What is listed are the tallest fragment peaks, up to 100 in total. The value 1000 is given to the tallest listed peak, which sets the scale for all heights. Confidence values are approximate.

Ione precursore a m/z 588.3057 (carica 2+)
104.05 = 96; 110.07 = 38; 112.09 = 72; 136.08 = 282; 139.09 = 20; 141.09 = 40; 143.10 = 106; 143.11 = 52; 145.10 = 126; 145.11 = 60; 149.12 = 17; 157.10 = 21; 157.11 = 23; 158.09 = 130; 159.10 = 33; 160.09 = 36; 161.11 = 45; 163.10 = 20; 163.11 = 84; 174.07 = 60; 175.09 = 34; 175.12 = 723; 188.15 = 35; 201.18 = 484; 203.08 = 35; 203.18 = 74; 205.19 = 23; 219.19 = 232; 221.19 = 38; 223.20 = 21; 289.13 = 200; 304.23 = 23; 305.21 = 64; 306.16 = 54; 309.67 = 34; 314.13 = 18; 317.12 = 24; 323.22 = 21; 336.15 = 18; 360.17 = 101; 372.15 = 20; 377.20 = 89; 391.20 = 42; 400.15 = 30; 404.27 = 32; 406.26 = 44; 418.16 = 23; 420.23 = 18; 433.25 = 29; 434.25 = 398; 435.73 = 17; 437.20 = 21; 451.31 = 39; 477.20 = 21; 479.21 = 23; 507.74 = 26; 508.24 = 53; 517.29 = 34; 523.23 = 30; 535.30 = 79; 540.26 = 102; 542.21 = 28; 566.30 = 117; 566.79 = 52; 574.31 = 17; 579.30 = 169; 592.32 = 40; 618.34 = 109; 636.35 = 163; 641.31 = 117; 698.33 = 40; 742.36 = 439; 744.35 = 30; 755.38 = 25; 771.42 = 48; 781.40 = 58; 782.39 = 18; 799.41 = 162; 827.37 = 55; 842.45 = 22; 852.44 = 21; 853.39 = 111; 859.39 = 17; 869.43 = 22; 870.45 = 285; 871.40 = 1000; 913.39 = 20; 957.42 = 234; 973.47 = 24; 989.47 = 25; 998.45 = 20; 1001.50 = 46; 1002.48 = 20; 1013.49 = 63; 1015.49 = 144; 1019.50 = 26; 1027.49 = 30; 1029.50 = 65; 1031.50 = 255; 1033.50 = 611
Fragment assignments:
104.05  Imm-M
112.09  Imm-R-17
136.08  Imm-Y
157.11  y1-18
158.09  y1-17
175.09  int. AM-28
175.12  y1
203.08  int. AM
289.13  y2-17
305.21  whole tag
306.16  y2
336.15  int. TYA
360.17  y3-17
377.20  y3
406.26  a1
434.25  b1
437.20  int. TTYA
517.29  b2-18
523.23  y4-17
535.30  b2
540.26  y4
579.30  parent-18^2+
618.34  b3-18
636.35  b3
641.31  y5
742.36  y6
771.42  a4
781.40  b4-18
799.41  b4
842.45  a5
852.44  b5-18
870.45  b5
1001.50  b6
Plausible peptides:
1. [+304.2054]-ETTYAMR | 99%
Modified residues: an iTRAQ 8-plex tag on the N-terminus
Formula: C43[13C]7H82N13[15N]O16S
Monoisotopic mass: 1174.5959 Da
Bonds covered: 6 of 6
Observed mass: 1174.597 Da
Order taken from the database: none

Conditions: Species sampled: Penaeus vannamei. Experimental condition: material: hepatopancreas; treatment: white spot syndrome virus infection; time: 12 h post infection. The enzyme used for digestion was trypsin. MS used: Q Exactive HF.